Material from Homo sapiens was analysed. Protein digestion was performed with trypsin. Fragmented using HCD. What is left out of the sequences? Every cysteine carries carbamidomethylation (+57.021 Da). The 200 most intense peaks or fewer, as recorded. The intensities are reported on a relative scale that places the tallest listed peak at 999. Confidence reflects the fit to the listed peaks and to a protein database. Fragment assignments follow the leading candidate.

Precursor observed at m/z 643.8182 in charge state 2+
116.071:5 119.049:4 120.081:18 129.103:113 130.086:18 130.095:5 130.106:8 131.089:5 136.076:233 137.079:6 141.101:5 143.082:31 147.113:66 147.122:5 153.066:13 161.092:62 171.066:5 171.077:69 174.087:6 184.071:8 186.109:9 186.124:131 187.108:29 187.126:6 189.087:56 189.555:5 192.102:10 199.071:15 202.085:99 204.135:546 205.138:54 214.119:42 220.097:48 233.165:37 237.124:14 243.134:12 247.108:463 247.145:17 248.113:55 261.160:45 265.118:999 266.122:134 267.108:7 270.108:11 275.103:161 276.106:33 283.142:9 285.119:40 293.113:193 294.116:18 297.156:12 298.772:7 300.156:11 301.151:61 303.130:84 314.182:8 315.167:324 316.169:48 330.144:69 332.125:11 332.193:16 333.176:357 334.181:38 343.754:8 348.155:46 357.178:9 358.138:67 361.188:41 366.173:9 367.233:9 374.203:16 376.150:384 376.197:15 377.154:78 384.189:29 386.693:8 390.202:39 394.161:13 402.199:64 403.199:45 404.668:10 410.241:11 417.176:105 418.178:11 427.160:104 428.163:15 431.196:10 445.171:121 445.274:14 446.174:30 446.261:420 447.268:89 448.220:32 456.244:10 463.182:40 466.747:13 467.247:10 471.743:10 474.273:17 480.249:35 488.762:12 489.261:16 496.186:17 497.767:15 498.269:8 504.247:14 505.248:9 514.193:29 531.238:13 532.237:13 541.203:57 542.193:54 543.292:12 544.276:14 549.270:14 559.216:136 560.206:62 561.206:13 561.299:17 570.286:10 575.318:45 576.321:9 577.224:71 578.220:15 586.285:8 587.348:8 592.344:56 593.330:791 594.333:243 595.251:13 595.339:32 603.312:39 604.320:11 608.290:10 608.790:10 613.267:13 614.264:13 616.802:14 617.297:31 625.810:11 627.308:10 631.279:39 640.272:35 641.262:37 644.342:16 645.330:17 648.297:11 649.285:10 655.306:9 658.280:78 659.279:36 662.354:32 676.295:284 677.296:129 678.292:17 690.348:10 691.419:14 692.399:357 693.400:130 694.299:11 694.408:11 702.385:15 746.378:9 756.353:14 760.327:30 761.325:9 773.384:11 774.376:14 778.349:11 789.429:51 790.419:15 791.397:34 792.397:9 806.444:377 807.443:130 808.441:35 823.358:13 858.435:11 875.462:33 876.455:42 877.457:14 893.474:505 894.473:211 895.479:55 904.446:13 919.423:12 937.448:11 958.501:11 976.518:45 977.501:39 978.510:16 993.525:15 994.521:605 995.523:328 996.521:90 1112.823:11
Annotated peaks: 120.081 (imm. F), 129.103 (y1-H2O), 130.086 (y1-NH3), 130.106 (y1-H2O 13C), 131.089 (y1-NH3 13C), 136.076 (imm. Y), 137.079 (imm. Y 13C), 147.113 (y1), 161.092 (int(TS-CO)), 171.077 (int(TS-H2O)), 186.124 (y2-H2O), 187.108 (y2-NH3), 187.126 (y2-H2O 13C), 189.087 (int(TS)), 204.135 (y2), 205.138 (y2 13C), 214.119 (int(NV)), 233.165 (int(FL-CO)), 243.134 (int(LQ[Deamidated])), 247.145 (int(VF)), 261.160 (int(FL)), 265.118 (a2), 266.122 (a2 13C), 275.103 (b2-H2O), 276.106 (b2-H2O 13C), 283.142 (int(SNV-H2O)), 285.119 (int(TSN-H2O)), 293.113 (b2), 294.116 (b2 13C), 300.156 (int(LQ[Deamidated]G)), 301.151 (int(SNV)), 303.130 (int(TSN)), 315.167 (y3-H2O), 316.169 (y3-H2O 13C), 333.176 (y3), 334.181 (y3 13C), 361.188 (int(NVF)), 376.150 (b3-H2O), 377.154 (b3-H2O 13C), 390.202 (int(FLQ[Deamidated])), 394.161 (b3), 402.199 (int(TSNV)), 446.261 (y4), 447.268 (y4 13C), 448.220 (int(SNVF)), 463.182 (b4-H2O), 474.273 (int(NVFL)), 488.762 (y9-H2O++), 497.767 (y9++), 498.269 (y9++ 13C), 570.286 (y10-H2O++), 577.224 (b5-H2O), 593.330 (y5), 594.333 (y5 13C), 595.339 (y5 13C2), 676.295 (b6-H2O), 677.296 (b6-H2O 13C), 692.399 (y6), 693.400 (y6 13C), 694.299 (b6), 694.408 (y6 13C2), 806.444 (y7), 807.443 (y7 13C), 808.441 (y7 13C2), 823.358 (b7-H2O), 875.462 (y8-H2O), 876.455 (y8-NH3), 877.457 (y8-NH3 13C), 893.474 (y8), 894.473 (y8 13C), 895.479 (y8 13C2), 976.518 (y9-H2O), 977.501 (y9-NH3), 978.510 (y9-NH3 13C), 994.521 (y9), 995.523 (y9 13C), 996.521 (y9 13C2)
Top candidate: EYTSNVFLQ[Deamidated]GK
Posterior probability: 0.99
Modified residues: deamidation on Q9 | Molecular formula: C58H87N13O20 | Cleavages seen: 9 of 10 | Protein match: Mitochondrial genome maintenance exonuclease 1 (MGME1, Q9BQP7) | Position in protein: 167-177 | Taxon: Homo sapiens | Order not shown by the fragments: E1-Y2